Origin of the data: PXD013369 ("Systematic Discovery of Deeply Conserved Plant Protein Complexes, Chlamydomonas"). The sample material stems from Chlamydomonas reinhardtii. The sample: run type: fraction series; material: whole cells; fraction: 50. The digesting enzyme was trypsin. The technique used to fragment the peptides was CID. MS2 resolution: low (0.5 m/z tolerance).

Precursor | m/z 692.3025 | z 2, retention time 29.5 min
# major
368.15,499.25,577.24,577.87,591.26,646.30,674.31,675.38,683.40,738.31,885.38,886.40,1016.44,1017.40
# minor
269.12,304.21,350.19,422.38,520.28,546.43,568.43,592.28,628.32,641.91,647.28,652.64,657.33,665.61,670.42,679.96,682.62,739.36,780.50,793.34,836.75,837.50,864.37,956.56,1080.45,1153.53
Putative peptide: TEHMFFASEER (high)
Mods: none | Formula: C60H86N16O20S | Error: -1.5 ppm | Matched intensity: 72% | Cleavages seen: 8 of 10 | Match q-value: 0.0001 | From protein: pyruvate, phosphate dikinase (CHLRE_17g734548v5, A0A2K3CR97) | Protein positions: 644-654
Annotated peaks:
304.21: y2
350.19: b3-H2O
368.15: b3
499.25: b4
520.28: y4
568.43: y9-H2O^2
577.24: y9^2
591.26: y5
592.28: y5 iso1
628.32: b5-H2O
641.91: y10^2
646.30: b5
647.28: b5 iso1
683.40: prec-H2O^2
738.31: y6
739.36: y6 iso1
793.34: b6
864.37: b7
885.38: y7
886.40: y7 iso1
1016.44: y8
1017.40: y8 iso1
1080.45: b9
1153.53: y9